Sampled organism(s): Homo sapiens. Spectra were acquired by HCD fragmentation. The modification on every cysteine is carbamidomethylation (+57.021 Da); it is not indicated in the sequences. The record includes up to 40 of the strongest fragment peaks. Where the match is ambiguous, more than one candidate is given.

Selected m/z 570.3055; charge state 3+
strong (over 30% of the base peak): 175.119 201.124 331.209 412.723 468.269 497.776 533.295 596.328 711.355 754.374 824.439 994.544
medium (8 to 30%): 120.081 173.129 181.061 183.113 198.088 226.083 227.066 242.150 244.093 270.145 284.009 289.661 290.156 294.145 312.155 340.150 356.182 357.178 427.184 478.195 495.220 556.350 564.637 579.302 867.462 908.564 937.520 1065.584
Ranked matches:
1. QDLSSLAGLLDQHGVR - confident
Mods: none
Calculated mass: 1707.8904 Da
Matched intensity: 82%
Bond coverage: 11 of 15
Protein: Prostamide/prostaglandin F synthase (PRXL2B, Q8TBF2)
Protein positions: 52-67
Observed mass: 1707.895 Da
Order taken from the database: Q1-D2, S4-L6, G14-V15
Marked peaks: internal LS-CO = 173.13; y1 = 175.12; internal LS-H2O = 183.11; internal LS = 201.12; b2-H2O = 226.08; b2-NH3 = 227.07; internal LAG = 242.15; b2 = 244.09; y5-NH3++ = 290.16; y3 = 331.21; b3-NH3 = 340.15; y6++ = 356.18; b3 = 357.18; y7++ = 412.72; b4-NH3 = 427.18; y4 = 468.27; y9++ = 497.78; y10++ = 533.30; y5-NH3 = 579.30; y5 = 596.33; y6 = 711.36; b8-H2O = 754.37; y7 = 824.44; b9-H2O = 867.46; y8 = 937.52; y9 = 994.54; y10 = 1065.58